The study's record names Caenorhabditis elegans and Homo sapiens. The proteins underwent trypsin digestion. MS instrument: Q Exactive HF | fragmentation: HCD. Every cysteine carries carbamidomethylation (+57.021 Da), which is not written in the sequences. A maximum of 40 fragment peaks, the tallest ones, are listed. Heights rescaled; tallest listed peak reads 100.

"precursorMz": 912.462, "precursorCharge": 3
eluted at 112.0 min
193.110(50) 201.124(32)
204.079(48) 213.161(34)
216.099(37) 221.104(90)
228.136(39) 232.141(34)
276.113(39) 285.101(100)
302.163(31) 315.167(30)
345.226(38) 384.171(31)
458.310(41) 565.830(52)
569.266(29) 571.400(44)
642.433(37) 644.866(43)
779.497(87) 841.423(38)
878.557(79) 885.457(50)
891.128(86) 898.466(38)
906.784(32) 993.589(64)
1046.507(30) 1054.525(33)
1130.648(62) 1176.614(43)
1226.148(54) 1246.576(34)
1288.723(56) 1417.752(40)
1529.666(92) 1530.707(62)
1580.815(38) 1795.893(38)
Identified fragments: y2 (232.141) | y3 (345.226) | y4 (458.310) | y5 (571.400) | y6 (642.433) | y7 (779.497) | y8 (878.557) | y9 (993.589) | y10 (1130.648) | y10^2 (565.830) | y12 (1288.723) | y12^2 (644.866) | y13 (1417.752) | y14 (1580.815) | y15^2 (841.423) | y16 (1795.893) | y16^2 (898.466) | y21^2 (1176.614) | y22^2 (1226.148) | b2 (285.101) | b3 (384.171) | y19-NH3^2 (1054.525) | b2-CH4SO (221.104) | b10-H2O^2 (569.266) | p-CH4SO^3 (891.128) | p-NH3^3 (906.784) | int TV (201.124) | int NT (216.099) | int NL (228.136) | int TVN (315.167)
Candidate peptides:
  HM[+15.9949]VNLETVNTYEGTHDVHALILGR - 98%
Modified residues: oxidation on M2
Formula: C118H187N35O38S
Monoisotopic mass: 2734.3497 Da
Intensity explained: 76%
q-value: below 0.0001
Protein: Probable glutaryl-CoA dehydrogenase, mitochondrial (F54D5.7, Q20772)
Protein positions: 377-400
Protein's organism: Caenorhabditis elegans